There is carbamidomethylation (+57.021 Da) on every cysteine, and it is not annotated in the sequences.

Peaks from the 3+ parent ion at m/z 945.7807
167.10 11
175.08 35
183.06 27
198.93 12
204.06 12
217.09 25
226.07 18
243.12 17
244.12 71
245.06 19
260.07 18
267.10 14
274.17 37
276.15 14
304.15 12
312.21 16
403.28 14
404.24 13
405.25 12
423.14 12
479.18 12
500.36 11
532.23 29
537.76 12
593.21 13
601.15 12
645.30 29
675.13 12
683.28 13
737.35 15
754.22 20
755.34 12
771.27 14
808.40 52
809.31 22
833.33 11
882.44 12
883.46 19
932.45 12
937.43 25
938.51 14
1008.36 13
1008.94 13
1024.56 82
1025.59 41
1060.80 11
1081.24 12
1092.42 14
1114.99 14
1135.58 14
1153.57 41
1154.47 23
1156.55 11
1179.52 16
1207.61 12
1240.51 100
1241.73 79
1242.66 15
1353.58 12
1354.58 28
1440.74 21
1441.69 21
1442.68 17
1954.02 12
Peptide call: KMYSEDKPLSSESLSESEYIEEVR
Certainty: 0.99
Modified residues: none
Chemical formula: C121H191N29O47S
Theoretical neutral mass: 2834.3168 Da
Share of listed intensity explained: 56%
Bonds covered: 19 of 23
Protein match: Protein FAM133B (FAM133B, Q5BKY9)
Location: 182-205
Species: Homo sapiens
Residues whose order the peaks leave open: S4-D6, P8-L9, S11-E12
Ion assignments: y1 175.08; y2 274.17; y3 403.28; y4 532.23; y5 645.30; y6 808.40; y7 937.43; y8 1024.56; y9 1153.57; y10 1240.51; y11 1353.58; y12 1440.74; y17 1954.02; y23^2 1354.58; b2 260.07; b3 423.14; b6 754.22; b7 882.44; b9 1092.42; b10 1179.52; y9-H2O 1135.58; b2-NH3 243.12; b15-NH3^2 or b15-H2O^2 833.33; b6 M+1 755.34; y6 M+1 809.31; y7 M+1 938.51; y8 M+1 1025.59; y9 M+1 1154.47; y12 M+1 1441.69

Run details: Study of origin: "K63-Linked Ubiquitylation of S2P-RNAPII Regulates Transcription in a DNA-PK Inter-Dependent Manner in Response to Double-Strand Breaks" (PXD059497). Material from Homo sapiens was analysed. Peptides were produced with trypsin as the protease. Fragmentation by HCD; spectra measured on Orbitrap Fusion Lumos. Fragments were measured at unit resolution, so match them within 0.5 m/z.